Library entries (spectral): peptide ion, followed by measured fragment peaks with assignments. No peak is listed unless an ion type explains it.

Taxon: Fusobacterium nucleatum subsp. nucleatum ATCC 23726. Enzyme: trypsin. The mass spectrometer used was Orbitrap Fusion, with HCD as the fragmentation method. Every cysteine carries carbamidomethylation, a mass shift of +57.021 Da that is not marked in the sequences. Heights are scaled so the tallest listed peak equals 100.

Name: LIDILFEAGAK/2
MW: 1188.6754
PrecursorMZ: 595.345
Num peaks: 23
120.08 46 F immonium
129.10 24 y1-H2O
130.09 9 y1-NH3
147.11 16 y1
199.18 100 a2
201.12 22 y2-NH3
218.15 6 y2
227.18 27 b2
229.12 22 int ID
233.17 16 int LF-CO
261.16 9 int LF
275.17 21 y3
277.12 9 int FE
342.20 60 b3
346.21 39 y4
348.16 6 int FEA
390.20 7 int LFE
475.25 19 y5
489.27 6 int DILF
622.32 31 y6
735.40 31 y7
848.49 13 y8
963.51 48 y9
Conf.: 0.99

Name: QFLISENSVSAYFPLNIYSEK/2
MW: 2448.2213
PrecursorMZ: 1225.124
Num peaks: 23
183.15 14 int PL-CO
199.18 21 int LI-CO
201.12 21 int IS
211.14 15 int PL
227.18 25 int LI
228.13 21 int LN
248.14 37 a2
258.12 20 b2-H2O
276.13 52 b2
325.19 46 int PLN
363.19 24 y3
371.21 25 b3-H2O
372.19 32 b3-NH3
389.22 82 b3
438.27 27 int PLNI
485.28 15 b4-NH3
526.25 36 y4
639.34 22 y5
753.38 25 y6
963.52 100 y8
1110.59 31 y9
1273.65 14 y10
1431.72 18 y12
Conf.: 0.99

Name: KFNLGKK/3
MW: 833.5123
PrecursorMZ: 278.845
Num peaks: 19
101.11 3 a1
120.08 82 F immonium
129.10 100 y1-H2O
130.09 19 y1-NH3
147.11 18 y1
186.12 20 int GK
200.14 5 int NL-CO
228.13 3 int NL
257.20 2 y2-H2O
258.16 7 b2-H2O
258.18 2 y2-NH3
259.14 8 b2-NH3
262.12 4 int FN
275.21 6 y2
276.17 3 b2
332.23 13 y3
372.20 2 b3-H2O
373.19 5 b3-NH3
445.31 3 y4
Conf.: 0.99